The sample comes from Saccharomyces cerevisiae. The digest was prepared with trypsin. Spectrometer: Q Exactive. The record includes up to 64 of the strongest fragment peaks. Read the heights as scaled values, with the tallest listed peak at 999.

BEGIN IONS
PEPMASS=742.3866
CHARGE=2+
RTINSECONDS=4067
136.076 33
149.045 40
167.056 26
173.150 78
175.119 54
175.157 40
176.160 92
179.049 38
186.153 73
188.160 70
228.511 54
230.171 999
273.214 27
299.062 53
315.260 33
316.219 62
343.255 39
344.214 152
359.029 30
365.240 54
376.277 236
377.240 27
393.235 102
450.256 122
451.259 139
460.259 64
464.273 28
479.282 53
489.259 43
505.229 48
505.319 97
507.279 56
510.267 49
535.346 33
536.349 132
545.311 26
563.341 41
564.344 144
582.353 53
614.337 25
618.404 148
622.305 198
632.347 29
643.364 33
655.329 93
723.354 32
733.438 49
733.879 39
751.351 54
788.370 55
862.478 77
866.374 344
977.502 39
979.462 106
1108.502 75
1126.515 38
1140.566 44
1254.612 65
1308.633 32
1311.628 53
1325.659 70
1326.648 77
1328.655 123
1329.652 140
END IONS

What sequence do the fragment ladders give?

The precursor appears at m/z 742.3866 with charge 2+; its neutral mass is 1482.759 Da.

The y ladder begins at 19.018 (water plus a proton) and is read from the C-terminus:
y1 376.277: +357.259 = K(+229.16)
y2 505.319: +129.042 = E
y3 618.404: +113.085 = L/I
y4 733.438: +115.034 = D
y5 862.478: +129.040 = E
y6 977.502: +115.024 = D
y7 1140.566: +163.064 = Y
What is left from the last y ion to MH+: 343.20 = N with the terminal +229.16

b-ion ladder, read starting at the N-terminus, from a single proton (1.007):
b1 344.214: +343.207 = N with the terminal +229.16
b2 507.279: +163.065 = Y
b3 622.305: +115.026 = D
b4 751.351: +129.046 = E
b5 866.374: +115.023 = D
b6 979.462: +113.088 = L/I
b7 1108.502: +129.040 = E
From: last b ion; to: whole peptide (MH+ - H2O); difference: 357.25 = K(+229.16)

matched_peptide = [+229.1629]-NYDEDIEK[+229.1629]; calculated_mass = 1482.761 Da. The masses do not tell L from I, so that choice is not read from the ladders.

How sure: 99%
Fragment assignments: {"imm Y": 136.076, "intact tag": 230.171, "a1": 316.219, "b1": 344.214, "y1": 376.277, "a2": 479.282, "y6²⁺": 489.259, "y2": 505.319, "b2": 507.279, "y3": 618.404, "b3": 622.305, "a4": 723.354, "y4": 733.438, "precursor-NH3²⁺": 733.879, "b4": 751.351, "y5": 862.478, "b5": 866.374, "y6": 977.502, "b6": 979.462, "b7": 1108.502, "y7": 1140.566}